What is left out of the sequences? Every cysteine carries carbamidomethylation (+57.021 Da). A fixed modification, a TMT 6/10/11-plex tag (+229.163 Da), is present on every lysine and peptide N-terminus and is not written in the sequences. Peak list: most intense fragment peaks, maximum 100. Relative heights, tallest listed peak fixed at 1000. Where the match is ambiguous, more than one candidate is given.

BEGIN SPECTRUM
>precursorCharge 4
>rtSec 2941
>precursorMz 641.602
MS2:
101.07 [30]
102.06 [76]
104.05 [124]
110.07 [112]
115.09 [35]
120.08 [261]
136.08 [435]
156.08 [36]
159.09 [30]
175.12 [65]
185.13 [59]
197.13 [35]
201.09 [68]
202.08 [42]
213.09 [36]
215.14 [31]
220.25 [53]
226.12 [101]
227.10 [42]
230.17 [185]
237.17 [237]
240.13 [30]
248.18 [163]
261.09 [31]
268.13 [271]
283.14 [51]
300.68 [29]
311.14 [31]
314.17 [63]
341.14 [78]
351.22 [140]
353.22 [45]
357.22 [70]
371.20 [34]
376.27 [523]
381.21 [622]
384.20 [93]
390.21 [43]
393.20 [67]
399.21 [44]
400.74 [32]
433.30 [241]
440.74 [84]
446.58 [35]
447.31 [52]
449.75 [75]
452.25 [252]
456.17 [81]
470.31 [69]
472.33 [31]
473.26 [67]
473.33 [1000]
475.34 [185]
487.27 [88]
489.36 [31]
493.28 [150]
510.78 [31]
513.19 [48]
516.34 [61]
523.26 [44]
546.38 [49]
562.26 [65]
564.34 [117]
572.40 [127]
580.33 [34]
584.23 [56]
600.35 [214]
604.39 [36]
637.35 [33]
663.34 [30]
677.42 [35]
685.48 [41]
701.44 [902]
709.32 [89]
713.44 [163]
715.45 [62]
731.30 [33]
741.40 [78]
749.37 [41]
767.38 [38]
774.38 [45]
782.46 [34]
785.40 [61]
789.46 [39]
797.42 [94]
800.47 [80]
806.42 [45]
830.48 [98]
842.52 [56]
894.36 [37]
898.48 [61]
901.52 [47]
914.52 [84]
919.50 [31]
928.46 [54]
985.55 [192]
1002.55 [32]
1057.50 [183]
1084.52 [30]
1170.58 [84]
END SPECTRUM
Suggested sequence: EQILSNAPQDDGAFYIVPK - confident
Modified residues: only the fixed ones | Elemental formula: C111[13C]8H185N25[15N]2O35 | Taxon: Oceanidesulfovibrio marinus | Order taken from the database: E1-Q2, Q9-Y15
Fragment ions:
- 376.27: y1
- 473.33: y2
- 237.17: y2 2+
- 572.40: y3
- 685.48: y4
- 741.40: y11 2+
- 487.27: b2
- 600.35: b3
- 713.44: b4
- 800.47: b5
- 914.52: b6
- 985.55: b7
- 782.46: b5-H2O
- 341.14: int. PQD
- 456.17: int. PQDD
- 513.19: int. PQDDG
- 584.23: int. PQDDGA
- 101.07: immonium Q
- 102.06: immonium E
- 120.08: immonium F
- 136.08: immonium Y
- 230.17: cleaved tag

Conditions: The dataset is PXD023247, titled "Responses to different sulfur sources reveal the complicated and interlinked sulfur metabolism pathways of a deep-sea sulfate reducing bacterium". The sample derives from Oceanidesulfovibrio marinus. Recorded for this sample: run type: fraction series; strain: CS1; material: cells. Protease used: trypsin. The fragmentation method was HCD, and the measurements were made on Q Exactive Plus.